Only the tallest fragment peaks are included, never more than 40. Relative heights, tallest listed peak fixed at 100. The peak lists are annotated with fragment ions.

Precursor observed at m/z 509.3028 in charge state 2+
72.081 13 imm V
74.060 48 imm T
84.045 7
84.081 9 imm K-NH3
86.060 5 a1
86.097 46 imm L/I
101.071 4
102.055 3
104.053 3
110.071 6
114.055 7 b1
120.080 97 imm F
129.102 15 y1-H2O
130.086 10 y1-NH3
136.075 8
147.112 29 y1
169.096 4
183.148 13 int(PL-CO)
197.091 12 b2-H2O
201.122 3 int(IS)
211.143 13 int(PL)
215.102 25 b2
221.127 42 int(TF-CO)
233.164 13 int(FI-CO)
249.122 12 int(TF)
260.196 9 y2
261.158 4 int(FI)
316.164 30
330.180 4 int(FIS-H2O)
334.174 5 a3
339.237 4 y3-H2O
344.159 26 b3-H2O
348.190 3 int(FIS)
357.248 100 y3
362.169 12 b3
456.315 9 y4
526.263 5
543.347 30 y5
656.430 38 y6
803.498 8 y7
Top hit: [Acetyl]-ATFISVPLK (99%)
PTMs: acetylation on the N-terminus
Theoretical neutral mass: 1016.5906 Da
Mass error: +0.4 ppm
Share of listed intensity explained: 90%
Bond coverage: 8 of 8
Stretches of unproven order: none

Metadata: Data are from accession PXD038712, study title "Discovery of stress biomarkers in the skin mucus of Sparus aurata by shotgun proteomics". Biological source: Sparus aurata. Recorded for this sample: material: skin mucus; treatment: hypoxia. Digestion enzyme: trypsin. Instrument = Q Exactive.